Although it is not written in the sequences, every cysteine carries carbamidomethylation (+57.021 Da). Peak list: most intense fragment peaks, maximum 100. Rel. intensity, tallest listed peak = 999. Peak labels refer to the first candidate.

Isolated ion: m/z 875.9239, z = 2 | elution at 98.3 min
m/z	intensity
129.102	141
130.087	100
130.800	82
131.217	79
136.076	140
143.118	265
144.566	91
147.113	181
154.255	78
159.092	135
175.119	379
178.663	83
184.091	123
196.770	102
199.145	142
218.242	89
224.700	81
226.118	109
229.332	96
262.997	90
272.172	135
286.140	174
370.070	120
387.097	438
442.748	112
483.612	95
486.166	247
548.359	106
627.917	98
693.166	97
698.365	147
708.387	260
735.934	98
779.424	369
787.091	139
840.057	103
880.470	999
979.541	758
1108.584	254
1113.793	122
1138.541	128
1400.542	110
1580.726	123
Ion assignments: 175.119: y1 +R | 548.359: y4 +FLI | 708.387: y5 +C | 779.424: y6 +A | 880.470: y7 +T | 979.541: y8 +V | 1108.584: y9 +E | 1580.726: y13 | 286.140: b3 +AVD | 143.118: a2
Candidate: AVDENNEVTACFLIR (confident, 99%)
Modified residues: only the fixed ones; Elemental formula: C74H119N21O26S; Precursor error: -1.3 ppm; Explained intensity: 47%; Bonds covered: 9 of 14; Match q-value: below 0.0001; Protein match: Ankyrin repeat and FYVE domain containing 1 (ankfy1, A0A8C4E7S8); Taxon: Dicentrarchus labrax

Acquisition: The biological material was derived from Dicentrarchus labrax. Experimental condition: material: liver; time: 85 days of feeding. Digestion enzyme: trypsin. The spectra were recorded on Q Exactive.